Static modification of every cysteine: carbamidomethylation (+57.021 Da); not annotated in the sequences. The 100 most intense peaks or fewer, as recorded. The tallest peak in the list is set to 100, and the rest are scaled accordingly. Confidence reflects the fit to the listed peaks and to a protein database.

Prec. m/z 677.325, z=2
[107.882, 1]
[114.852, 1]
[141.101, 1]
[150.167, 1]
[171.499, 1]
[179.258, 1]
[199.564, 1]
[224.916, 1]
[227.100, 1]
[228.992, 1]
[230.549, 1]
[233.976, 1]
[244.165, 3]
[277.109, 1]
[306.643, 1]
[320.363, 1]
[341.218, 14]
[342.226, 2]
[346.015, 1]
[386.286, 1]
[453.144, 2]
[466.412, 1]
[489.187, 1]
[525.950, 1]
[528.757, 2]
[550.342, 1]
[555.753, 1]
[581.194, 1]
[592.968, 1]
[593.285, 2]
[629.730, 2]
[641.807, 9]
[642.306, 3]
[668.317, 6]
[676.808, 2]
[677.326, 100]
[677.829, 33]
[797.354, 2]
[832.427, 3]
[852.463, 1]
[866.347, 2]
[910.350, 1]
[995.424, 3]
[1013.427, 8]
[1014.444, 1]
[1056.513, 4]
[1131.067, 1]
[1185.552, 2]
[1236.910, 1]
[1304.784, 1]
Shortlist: {"APESHQFSEPPK": "confident"}
PTMs: none; Explained intensity: 82%; Observed mass: 1352.635 Da
Explained peaks: 141.101 is a2 | 244.165 is y2 | 341.218 is y3 | 528.757 is y9(2+) | 555.753 is b10(2+) | 593.285 is y10(2+) | 641.807 is y11(2+) | 642.306 is y11(2+)+i | 668.317 is parent-H2O(2+) | 677.326 is parent(2+) | 677.829 is parent(2+)+i | 797.354 is b7 | 832.427 is y7 | 995.424 is b9-H2O | 1013.427 is b9 | 1056.513 is y9 | 1185.552 is y10

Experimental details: These are HCD spectra. No biological sample was used; the peptides were synthesised.